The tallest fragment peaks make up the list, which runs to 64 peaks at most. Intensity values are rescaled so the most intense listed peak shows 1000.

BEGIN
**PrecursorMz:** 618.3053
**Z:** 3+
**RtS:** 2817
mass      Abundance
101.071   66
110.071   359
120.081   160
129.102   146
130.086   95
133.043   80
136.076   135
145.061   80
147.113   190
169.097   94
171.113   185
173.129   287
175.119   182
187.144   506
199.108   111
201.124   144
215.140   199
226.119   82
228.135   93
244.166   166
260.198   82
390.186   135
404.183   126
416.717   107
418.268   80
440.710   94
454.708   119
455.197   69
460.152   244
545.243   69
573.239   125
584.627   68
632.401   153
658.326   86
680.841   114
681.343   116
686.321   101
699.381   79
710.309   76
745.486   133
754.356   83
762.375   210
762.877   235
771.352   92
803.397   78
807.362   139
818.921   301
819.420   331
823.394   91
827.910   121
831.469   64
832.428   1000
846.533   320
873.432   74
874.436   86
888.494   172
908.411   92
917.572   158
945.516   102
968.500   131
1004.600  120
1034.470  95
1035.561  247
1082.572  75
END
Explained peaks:
147.113: y1 +K
260.198: y2 +L
187.144: y3^2 +L
832.428: y7
416.717: y7^2
945.516: y8 +I
1082.572: y9 +H
827.910: y15^2
584.627: y16^3 +P
199.108: b2 +TP
771.352: b8
908.411: b9 +H
454.708: b9^2
129.102: y1-H2O
130.086: y1-NH3
171.113: a2
228.135: a3
226.119: internal-PGA
460.152: internal-PC[Carbamidomethyl]SD
573.239: internal-PC[Carbamidomethyl]SDL
686.321: internal-PC[Carbamidomethyl]SDLL
110.071: imm. H
133.043: imm. C(cam)
Call: TPGAVNAC[Carbamidomethyl]HIPC[Carbamidomethyl]SDLLK (prob. 0.90)
Modifications: carbamidomethylation on C8 and carbamidomethylation on C12 | Elemental formula: C78H129N23O25S2 | Bond coverage: 8 of 16

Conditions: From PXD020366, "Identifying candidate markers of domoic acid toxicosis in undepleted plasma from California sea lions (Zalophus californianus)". The sample derives from Zalophus californianus. Sample conditions: material: plasma, undepleted. Digestion protease: trypsin. The mass spectrometer used for acquisition was Orbitrap Fusion Lumos.